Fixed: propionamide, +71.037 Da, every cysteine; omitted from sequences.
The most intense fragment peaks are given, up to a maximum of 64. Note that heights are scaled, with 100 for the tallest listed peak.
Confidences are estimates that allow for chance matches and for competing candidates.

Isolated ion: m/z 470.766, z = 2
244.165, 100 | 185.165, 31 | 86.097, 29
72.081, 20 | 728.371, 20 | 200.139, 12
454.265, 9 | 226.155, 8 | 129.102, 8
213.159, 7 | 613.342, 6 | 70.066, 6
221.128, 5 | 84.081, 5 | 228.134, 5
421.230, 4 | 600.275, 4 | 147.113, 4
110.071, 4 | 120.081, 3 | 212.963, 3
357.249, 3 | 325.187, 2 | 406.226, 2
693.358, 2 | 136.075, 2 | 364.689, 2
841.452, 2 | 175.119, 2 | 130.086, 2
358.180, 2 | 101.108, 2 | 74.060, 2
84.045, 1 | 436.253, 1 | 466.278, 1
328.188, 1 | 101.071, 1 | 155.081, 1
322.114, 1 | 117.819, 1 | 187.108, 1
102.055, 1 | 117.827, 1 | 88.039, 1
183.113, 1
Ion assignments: {"imm. V": 72.081, "imm. K-NH3": 84.081, "imm. L/I": 86.097, "imm. D": 88.039, "imm. K": 101.108, "imm. F": 120.081, "y1-H2O": 129.102, "y1-NH3": 130.086, "imm. Y": 136.075, "y1": 147.113, "a2": 185.165, "b2": 213.159, "b3": 328.188, "y5 2+": 364.689, "y6 2+": 421.230, "y3": 466.278, "y4": 613.342, "y5": 728.371, "y6": 841.452}
Candidate peptides:
1. VIDFYRK (99%)
Molecular formula: C45H69N11O11
Theoretical neutral mass: 939.5178 Da
Bond coverage: 5 of 6
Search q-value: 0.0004
Organism: Bos taurus
Precursor neutral mass: 939.517 Da

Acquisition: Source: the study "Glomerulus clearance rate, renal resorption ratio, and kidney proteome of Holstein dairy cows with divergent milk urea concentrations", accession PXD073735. Biological source: Bos taurus. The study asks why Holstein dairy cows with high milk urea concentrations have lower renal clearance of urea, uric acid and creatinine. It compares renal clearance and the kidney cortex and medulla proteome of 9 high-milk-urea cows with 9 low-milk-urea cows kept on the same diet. Conditions of this sample: strain: German Holstein; material: kidney cortex and medulla; medium: total mixed ration, 15% crude protein. The enzyme used for digestion was trypsin. Measurements were performed with Q Exactive HF as the instrument.